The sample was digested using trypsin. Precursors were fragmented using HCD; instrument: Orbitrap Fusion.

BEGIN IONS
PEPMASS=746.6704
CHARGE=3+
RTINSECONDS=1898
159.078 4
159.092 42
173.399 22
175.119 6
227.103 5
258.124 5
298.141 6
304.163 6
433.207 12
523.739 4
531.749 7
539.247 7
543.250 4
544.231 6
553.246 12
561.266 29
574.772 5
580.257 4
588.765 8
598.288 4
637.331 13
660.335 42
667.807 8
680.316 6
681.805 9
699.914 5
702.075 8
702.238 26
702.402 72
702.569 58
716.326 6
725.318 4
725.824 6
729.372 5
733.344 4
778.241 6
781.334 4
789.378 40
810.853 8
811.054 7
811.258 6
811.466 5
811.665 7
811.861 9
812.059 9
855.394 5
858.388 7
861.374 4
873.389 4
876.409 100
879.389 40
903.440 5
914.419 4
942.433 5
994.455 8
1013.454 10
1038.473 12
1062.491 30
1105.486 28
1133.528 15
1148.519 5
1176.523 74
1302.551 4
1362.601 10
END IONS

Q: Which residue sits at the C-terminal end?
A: Arginine, R.

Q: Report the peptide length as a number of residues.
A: It contains 18 residues.

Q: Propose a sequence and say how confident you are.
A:
  YSELRDDPEAWSEVQEER, probability 99%

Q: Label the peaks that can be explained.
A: 159.09 imm W; 175.12 y1; 227.10 int PE; 258.12 int AW; 298.14 int PEA; 304.16 y2; 433.21 y3; 531.75 y8++; 543.25 y4-H2O; 553.25 b9++; 561.27 y4; 580.26 b10-NH3++; 588.77 b10++; 660.34 y5; 680.32 y11++; 681.81 b11++; 725.32 b12++; 725.82 b12++ isotope; 781.33 b13-NH3++; 789.38 y6; 861.37 b7-H2O; 873.39 y14++; 876.41 y7; 879.39 b7; 994.46 y16++; 1062.49 y8; 1105.49 b9; 1133.53 y9; 1176.52 b10; 1362.60 b11

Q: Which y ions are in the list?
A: y1, y2, y3, y4, y5, y6, y7, y8, y9, y11, y14 and y16.